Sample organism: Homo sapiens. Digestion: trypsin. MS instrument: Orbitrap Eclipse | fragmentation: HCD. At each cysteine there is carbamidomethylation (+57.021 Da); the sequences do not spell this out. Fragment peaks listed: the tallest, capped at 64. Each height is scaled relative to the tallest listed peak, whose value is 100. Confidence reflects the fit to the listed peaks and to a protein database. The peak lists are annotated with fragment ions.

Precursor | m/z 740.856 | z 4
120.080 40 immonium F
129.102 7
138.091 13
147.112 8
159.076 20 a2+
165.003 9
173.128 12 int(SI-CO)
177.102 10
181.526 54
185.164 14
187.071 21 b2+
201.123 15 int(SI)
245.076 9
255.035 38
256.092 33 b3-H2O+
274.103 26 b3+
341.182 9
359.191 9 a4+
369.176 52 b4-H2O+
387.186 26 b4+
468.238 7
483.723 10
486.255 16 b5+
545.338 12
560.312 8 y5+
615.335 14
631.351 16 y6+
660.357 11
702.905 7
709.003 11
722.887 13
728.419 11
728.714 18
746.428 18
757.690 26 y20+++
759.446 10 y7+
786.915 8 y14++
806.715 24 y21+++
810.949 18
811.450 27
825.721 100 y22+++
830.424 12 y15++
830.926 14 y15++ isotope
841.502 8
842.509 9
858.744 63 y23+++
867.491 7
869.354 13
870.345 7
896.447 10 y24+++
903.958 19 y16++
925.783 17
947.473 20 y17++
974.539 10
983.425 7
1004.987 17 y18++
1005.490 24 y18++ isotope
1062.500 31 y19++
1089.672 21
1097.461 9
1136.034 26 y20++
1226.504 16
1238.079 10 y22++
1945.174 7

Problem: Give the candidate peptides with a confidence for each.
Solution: DASIVGFFDDSFSEAHSEFLKAASNLR
How sure: 99%
Close rivals: none in contention

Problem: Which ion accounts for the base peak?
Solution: m/z 825.721 is y22+++: the last 22 residues (GFFDDSFSEAHSEFLKAASNLR), charge 3+.

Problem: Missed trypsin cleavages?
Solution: The sequence shows 1: after K21.

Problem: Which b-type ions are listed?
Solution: b2, b3, b4 and b5.